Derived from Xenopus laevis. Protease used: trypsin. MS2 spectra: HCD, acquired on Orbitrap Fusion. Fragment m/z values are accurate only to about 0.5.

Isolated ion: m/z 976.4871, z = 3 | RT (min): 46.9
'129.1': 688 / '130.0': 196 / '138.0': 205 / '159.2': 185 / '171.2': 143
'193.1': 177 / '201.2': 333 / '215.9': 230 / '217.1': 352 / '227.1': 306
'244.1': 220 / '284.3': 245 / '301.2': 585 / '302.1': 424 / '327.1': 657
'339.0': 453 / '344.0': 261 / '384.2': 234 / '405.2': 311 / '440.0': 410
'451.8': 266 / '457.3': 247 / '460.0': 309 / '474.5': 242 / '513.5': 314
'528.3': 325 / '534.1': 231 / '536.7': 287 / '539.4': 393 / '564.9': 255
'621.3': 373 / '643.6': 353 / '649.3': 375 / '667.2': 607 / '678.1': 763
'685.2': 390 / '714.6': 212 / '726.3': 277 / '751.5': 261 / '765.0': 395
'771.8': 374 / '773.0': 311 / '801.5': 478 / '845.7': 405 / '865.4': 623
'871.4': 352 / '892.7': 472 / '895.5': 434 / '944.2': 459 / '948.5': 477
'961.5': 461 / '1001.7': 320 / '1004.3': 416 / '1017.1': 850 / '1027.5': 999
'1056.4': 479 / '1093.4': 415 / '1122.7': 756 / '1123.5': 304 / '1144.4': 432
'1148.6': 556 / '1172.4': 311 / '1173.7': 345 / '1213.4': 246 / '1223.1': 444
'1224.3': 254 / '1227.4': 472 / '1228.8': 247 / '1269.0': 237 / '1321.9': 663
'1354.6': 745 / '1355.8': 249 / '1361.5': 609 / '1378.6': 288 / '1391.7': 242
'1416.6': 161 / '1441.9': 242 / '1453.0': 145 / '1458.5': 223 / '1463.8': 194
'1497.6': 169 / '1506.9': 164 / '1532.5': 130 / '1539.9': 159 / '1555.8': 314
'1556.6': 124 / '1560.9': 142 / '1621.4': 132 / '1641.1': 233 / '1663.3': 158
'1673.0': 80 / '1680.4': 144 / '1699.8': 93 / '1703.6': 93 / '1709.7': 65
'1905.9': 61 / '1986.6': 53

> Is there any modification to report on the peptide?
No reportable modification.

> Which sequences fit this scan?
1. QSQIQVIEDGADTTSPETPEPTASKGLK	98%

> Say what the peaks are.
y1-H2O = 129.1; y3(2+) = 159.2; b2 = 215.9; b3 = 344.0; b4 = 457.3; y11(2+) = 564.9; y13(2+) = 678.1; y15(2+) = 771.8; y8 = 801.5; y19(2+) = 944.2; y20(2+) = 1001.7; y10 = 1027.5; y22(2+) = 1122.7; y23(2+) = 1172.4; y13 = 1354.6; y13 iso1 = 1355.8; y14 = 1441.9